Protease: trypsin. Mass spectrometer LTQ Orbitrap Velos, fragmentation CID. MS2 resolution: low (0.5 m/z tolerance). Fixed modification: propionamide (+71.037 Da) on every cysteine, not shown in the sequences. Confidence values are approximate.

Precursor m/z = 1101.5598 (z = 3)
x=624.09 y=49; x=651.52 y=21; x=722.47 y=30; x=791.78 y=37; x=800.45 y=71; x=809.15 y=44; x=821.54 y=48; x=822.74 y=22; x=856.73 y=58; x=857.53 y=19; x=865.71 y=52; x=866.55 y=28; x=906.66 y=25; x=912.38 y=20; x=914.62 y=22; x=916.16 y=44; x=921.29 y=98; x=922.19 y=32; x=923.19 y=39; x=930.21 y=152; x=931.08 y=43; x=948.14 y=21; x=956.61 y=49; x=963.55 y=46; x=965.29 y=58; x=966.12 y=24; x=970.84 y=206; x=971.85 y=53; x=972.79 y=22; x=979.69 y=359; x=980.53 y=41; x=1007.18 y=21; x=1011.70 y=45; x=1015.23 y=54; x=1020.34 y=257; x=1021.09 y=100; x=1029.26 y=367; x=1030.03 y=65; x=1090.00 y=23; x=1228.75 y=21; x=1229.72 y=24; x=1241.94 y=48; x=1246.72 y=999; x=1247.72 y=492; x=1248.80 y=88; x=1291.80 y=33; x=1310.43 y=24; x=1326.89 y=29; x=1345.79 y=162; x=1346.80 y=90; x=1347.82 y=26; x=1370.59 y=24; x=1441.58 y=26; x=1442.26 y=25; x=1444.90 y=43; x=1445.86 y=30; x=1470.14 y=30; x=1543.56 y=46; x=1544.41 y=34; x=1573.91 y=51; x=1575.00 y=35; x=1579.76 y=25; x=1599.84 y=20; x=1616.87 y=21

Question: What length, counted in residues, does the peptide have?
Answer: Length: 30 residues.

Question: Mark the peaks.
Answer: 651.52 y7 | 722.47 y8 +A | 821.54 y9 +V | 1246.72 y13 | 1345.79 y14 +V | 1444.90 y15 +V | 1573.91 y16 +E | 1310.43 y25²⁺ | 912.38 b7 | 1616.87 b13 | 930.21 b15²⁺ +IE | 979.69 b16²⁺ +V | 1029.26 b17²⁺ +V | 1326.89 b23²⁺ | 1228.75 y13-H2O | 1229.72 y13-NH3 | 1599.84 b13-NH3 | 921.29 b15-H2O²⁺ | 1020.34 b17-H2O²⁺ | 970.84 b16-H2O²⁺ or b16-NH3²⁺ | 822.74 y9 M+1 | 1247.72 y13 M+1 | 1346.80 y14 M+1 | 1445.86 y15 M+1 | 1575.00 y16 M+1

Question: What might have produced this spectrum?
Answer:
  QYYNDEVGRYNTLIEVVPTNIVASAAGFAK, probability 99%